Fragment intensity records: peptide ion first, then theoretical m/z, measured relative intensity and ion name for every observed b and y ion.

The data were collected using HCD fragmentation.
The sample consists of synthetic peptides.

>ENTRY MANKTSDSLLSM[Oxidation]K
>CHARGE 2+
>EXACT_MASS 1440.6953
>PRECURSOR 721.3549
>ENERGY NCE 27
m/z | I | assignment
147.113 | 0.070 | y1
203.085 | 0.070 | b2
294.148 | 0.100 | y2
381.180 | 0.370 | y3
445.223 | 0.830 | b4
494.264 | 0.110 | y4
546.270 | 0.210 | b5
563.295 | 0.060 | y10^2+
607.348 | 0.050 | y5
620.316 | 0.680 | y11^2+
633.302 | 0.050 | b6
655.835 | 0.310 | y12^2+
694.380 | 0.160 | y6
748.329 | 0.050 | b7
809.407 | 0.100 | y7
896.439 | 0.440 | y8
948.445 | 0.080 | b9
997.487 | 1.000 | y9
1061.530 | 0.150 | b10
1239.625 | 0.110 | y11

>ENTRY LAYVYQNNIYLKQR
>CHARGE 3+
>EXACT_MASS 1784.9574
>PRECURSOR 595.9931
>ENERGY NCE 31
m/z | I | assignment
175.119 | 0.150 | y1
185.128 | 0.250 | b2
303.178 | 0.170 | y2
348.192 | 0.210 | b3
431.272 | 0.130 | y3
524.799 | 0.150 | y8^2+
544.357 | 0.120 | y4
588.828 | 0.270 | y9^2+
670.359 | 1.000 | y10^2+
707.420 | 0.460 | y5
719.894 | 0.390 | y11^2+
801.425 | 0.340 | y12^2+
820.504 | 0.160 | y6
836.944 | 0.150 | y13^2+
934.547 | 0.210 | y7
1048.590 | 0.350 | y8
1176.648 | 0.160 | y9
1339.712 | 0.150 | y10

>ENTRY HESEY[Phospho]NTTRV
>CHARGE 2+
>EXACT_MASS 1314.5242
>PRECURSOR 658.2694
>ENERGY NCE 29
m/z | I | assignment
267.109 | 0.770 | b2
354.141 | 0.030 | b3
375.235 | 0.030 | y3
483.183 | 0.020 | b4
589.740 | 0.020 | y9^2+
590.326 | 0.020 | y5
599.730 | 0.240 | b9^2+
833.355 | 0.090 | y6
962.398 | 0.100 | y7
1049.430 | 1.000 | y8
1178.473 | 0.290 | y9

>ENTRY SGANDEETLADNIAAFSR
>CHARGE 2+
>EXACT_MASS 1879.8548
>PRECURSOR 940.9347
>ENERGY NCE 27
m/z | I | assignment
145.061 | 0.040 | b2
175.119 | 0.080 | y1
216.098 | 0.060 | b3
262.151 | 0.250 | y2
330.141 | 0.080 | b4
409.219 | 0.260 | y3
445.168 | 0.170 | b5
480.257 | 0.310 | y4
551.294 | 0.370 | y5
574.210 | 0.090 | b6
664.378 | 0.090 | y6
703.253 | 0.090 | b7
778.421 | 0.270 | y7
804.301 | 0.060 | b8
893.448 | 0.480 | y8
917.385 | 0.070 | b9
964.485 | 1.000 | y9
988.422 | 0.050 | b10
1077.569 | 0.430 | y10
1103.449 | 0.040 | b11
1178.616 | 0.520 | y11
1307.659 | 0.330 | y12
1330.576 | 0.060 | b13
1401.613 | 0.030 | b14
1436.702 | 0.170 | y13
1551.729 | 0.110 | y14

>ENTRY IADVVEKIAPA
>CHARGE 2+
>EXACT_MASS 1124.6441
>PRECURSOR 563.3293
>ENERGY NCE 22
m/z | I | assignment
185.128 | 0.210 | b2
187.108 | 1.000 | y2
250.166 | 0.020 | y5^2+
258.145 | 0.130 | y3
300.155 | 0.160 | b3
371.229 | 0.140 | y4
399.224 | 0.180 | b4
434.761 | 0.010 | b8^2+
470.279 | 0.060 | b9^2+
471.269 | 0.030 | y9^2+
498.292 | 0.110 | b5
499.324 | 0.040 | y5
506.787 | 0.020 | y10^2+
627.335 | 0.040 | b6
628.366 | 0.200 | y6
727.435 | 0.310 | y7
755.430 | 0.070 | b7
826.503 | 0.080 | y8
868.514 | 0.120 | b8
939.551 | 0.770 | b9
941.530 | 0.230 | y9
1012.567 | 0.050 | y10

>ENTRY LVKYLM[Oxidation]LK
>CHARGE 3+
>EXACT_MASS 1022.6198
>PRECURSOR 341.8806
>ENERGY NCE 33
m/z | I | assignment
147.113 | 0.531 | y1
213.160 | 0.062 | b2
260.197 | 0.531 | y2
341.255 | 0.016 | b3
406.241 | 0.297 | y6^2+
407.232 | 0.688 | y3
455.775 | 0.016 | y7^2+
504.318 | 0.078 | b4
520.316 | 0.516 | y4
683.380 | 1.000 | y5
811.475 | 0.156 | y6

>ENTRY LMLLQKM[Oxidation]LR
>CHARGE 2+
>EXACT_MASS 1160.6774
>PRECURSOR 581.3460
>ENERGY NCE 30
m/z | I | assignment
175.119 | 0.030 | y1
245.132 | 1.000 | b2
346.200 | 0.050 | y5^2+
358.216 | 0.500 | b3
402.742 | 0.200 | y6^2+
459.284 | 0.910 | y7^2+
471.300 | 0.060 | b4
494.290 | 0.020 | b8^2+
524.804 | 0.590 | y8^2+
563.333 | 0.200 | y4
691.392 | 0.690 | y5
804.476 | 0.760 | y6
917.560 | 0.930 | y7
1048.601 | 0.130 | y8

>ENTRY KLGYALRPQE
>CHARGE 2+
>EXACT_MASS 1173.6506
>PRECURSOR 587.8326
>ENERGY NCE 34
m/z | I | assignment
148.060 | 0.148 | y1
242.186 | 0.185 | b2
276.119 | 0.019 | y2
299.208 | 0.037 | b3
373.172 | 0.241 | y3
462.271 | 0.037 | b4
514.306 | 0.056 | b9^2+
529.273 | 0.111 | y4
533.308 | 0.037 | b5
642.357 | 0.130 | y5
713.394 | 0.259 | y6
802.493 | 0.037 | b7
876.457 | 0.130 | y7
933.479 | 1.000 | y8
1046.563 | 0.481 | y9